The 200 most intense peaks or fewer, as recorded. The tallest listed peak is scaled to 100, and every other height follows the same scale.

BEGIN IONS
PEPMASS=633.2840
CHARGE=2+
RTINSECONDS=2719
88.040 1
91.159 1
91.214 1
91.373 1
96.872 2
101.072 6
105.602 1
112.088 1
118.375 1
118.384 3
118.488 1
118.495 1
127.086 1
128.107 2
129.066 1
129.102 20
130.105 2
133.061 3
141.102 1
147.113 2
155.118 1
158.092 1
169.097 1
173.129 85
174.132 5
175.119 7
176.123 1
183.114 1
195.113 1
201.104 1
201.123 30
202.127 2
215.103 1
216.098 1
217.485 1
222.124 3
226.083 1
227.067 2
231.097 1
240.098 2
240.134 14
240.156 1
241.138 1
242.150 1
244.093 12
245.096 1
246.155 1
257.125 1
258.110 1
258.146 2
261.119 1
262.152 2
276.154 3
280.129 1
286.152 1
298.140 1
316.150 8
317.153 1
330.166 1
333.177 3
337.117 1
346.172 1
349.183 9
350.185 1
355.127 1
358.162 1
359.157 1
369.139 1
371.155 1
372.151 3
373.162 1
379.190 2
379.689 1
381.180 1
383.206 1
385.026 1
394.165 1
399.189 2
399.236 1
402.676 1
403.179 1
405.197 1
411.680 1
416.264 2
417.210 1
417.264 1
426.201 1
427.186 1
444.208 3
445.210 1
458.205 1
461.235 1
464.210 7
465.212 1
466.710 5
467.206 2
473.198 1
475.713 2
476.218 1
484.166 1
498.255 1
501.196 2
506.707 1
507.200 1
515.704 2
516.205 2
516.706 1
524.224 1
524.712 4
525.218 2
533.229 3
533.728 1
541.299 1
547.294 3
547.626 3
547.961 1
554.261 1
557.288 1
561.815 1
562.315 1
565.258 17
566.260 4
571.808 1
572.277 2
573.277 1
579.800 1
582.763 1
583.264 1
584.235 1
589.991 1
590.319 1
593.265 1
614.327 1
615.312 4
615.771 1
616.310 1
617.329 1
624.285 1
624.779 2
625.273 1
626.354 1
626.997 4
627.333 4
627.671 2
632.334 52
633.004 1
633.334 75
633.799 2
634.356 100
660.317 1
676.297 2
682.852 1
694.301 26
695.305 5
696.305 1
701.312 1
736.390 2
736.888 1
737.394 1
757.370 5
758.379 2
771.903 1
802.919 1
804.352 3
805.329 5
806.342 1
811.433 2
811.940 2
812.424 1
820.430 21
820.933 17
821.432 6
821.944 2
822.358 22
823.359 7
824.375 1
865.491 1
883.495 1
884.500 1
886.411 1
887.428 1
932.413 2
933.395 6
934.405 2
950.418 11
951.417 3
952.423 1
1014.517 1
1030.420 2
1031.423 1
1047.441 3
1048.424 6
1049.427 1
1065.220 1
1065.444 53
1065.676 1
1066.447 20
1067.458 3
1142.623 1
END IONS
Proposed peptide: TVDQQETDSSR
Est. probability: 0.99
Matched intensity: 49%; Observed mass: 1264.553 Da; Residues whose order the peaks leave open: none
Ion assignments:
  175.12 y1+
  262.15 y2+
  349.18 y3+
  464.21 y4+
  565.26 y5+
  694.30 y6+
  822.36 y7+
  411.68 y7++
  950.42 y8+
  475.71 y8++
  1065.44 y9+
  533.23 y9++
  582.76 y10++
  201.12 b2+
  316.15 b3+
  444.21 b4+
  701.31 b6+
  158.09 y1-NH3+
  804.35 y7-H2O+
  805.33 y7-NH3+
  402.68 y7-H2O++
  932.41 y8-H2O+
  933.40 y8-NH3+
  466.71 y8-H2O++
  1047.44 y9-H2O+
  1048.42 y9-NH3+
  524.22 y9-H2O++
  524.71 y9-NH3++
  183.11 b2-H2O+
  298.14 b3-H2O+
  426.20 b4-H2O+
  427.19 b4-NH3+
  554.26 b5-H2O+
  173.13 a2+
  624.29 p-H2O++
  215.10 int. VD
  216.10 int. DQ-CO
  231.10 int. ET
  240.10 int. QE-H2O
  244.09 int. DQ
  257.13 int. QQ
  258.11 int. QE
  359.16 int. QET
  372.15 int. DQQ
  501.20 int. DQQE
  88.04 imm(D)
  101.07 imm(Q)
  112.09 imm(R-NH3)
  174.13 a2+ iso1
  176.12 y1+ iso1
  202.13 b2+ iso1
  245.10 int. DQ iso1
  317.15 b3+ iso1
  350.19 y3+ iso1
  403.18 y7-H2O++ iso1
  445.21 b4+ iso1
  465.21 y4+ iso1
  476.22 y8++ iso1
  525.22 y9-NH3++ iso1
  533.73 y9++ iso1
  566.26 y5+ iso1
  583.26 y10++ iso1
  695.31 y6+ iso1
  696.31 y6+ iso2
  823.36 y7+ iso1
  934.41 y8-NH3+ iso1
  951.42 y8+ iso1
  952.42 y8+ iso2
  1049.43 y9-NH3+ iso1
  1066.45 y9+ iso1
  1067.46 y9+ iso2

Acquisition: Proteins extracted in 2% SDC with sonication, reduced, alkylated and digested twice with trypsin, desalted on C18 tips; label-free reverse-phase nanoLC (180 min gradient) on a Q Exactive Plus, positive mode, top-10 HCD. Experimental condition: organism: Synechococcus; treatment: cyanophage infection. Digested with trypsin. Fragmentation technique: HCD.